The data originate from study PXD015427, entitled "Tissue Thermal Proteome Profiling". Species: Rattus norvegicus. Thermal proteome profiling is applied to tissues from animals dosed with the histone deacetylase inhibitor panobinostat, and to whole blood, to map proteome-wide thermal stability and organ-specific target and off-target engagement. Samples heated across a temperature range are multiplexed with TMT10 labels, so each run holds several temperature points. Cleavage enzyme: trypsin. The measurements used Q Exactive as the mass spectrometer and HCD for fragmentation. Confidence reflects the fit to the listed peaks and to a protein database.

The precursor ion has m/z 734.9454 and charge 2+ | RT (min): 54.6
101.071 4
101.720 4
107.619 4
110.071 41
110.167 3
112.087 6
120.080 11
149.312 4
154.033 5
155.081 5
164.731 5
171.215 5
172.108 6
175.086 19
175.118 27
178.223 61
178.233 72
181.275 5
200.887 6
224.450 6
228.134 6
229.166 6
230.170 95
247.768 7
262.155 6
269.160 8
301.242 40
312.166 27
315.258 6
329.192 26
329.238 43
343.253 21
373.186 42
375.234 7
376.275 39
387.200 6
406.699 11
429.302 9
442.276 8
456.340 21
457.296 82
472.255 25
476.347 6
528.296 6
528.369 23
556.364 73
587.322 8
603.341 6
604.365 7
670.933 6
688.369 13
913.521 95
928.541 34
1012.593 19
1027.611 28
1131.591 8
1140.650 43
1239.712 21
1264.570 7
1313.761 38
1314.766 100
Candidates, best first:
- (tmt)-VQVPFQVLPGR	confident, 99%
Chemical formula: C66[13C]4H114N17[15N]O16 | Calculated mass: 1467.8765 Da | Mass error: -0.2 ppm | Matched intensity: 56% | Bond coverage: 7 of 10
Labelled peaks:
230.170  whole tag
913.521  y8
457.296  b2
556.364  b3
329.238  b1
1140.650  y10
373.186  int(PFQ)
301.242  a1
928.541  b6
1027.611  b7
175.118  y1
312.166  y3-NH3
329.192  y3
472.255  int(QVPF)
528.369  a3
1012.593  y9
120.080  F immonium
429.302  a2
442.276  y4
228.134  int(QV)
112.087  R-NH3 immonium
155.081  int(PG)
101.071  Q immonium